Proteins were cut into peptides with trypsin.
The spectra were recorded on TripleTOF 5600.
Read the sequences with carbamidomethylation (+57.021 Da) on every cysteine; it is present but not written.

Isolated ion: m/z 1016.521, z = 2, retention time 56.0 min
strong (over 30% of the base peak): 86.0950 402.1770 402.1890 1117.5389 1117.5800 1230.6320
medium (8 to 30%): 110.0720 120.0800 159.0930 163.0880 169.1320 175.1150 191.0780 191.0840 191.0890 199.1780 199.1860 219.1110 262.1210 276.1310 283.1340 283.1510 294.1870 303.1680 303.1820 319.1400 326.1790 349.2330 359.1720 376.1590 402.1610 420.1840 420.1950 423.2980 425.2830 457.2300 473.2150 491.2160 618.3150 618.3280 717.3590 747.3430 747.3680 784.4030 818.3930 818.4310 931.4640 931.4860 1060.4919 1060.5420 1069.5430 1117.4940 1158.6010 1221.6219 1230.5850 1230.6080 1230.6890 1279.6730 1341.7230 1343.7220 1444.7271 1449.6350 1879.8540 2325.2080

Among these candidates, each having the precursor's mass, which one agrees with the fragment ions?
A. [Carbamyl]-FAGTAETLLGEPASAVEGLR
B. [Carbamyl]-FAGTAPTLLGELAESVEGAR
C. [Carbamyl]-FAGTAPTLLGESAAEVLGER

B, that is, [Carbamyl]-FAGTAPTLLGELAESVEGAR.

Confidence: 90%
Labelled peaks:
y3	303.1820
y6	618.3150
y7	747.3680
y8	818.3930
y9	931.4860
y10	1060.5420
y11	1117.5389
y12	1230.6320
y13	1343.7220
b1	191.0840
b2	262.1210
b3	319.1400
b4	420.1840
b5	491.2160
b4-H2O	402.1770
b5-H2O	473.2150
b8-H2O	784.4030
a1	163.0880
immonium L/I	86.0950
immonium F	120.0800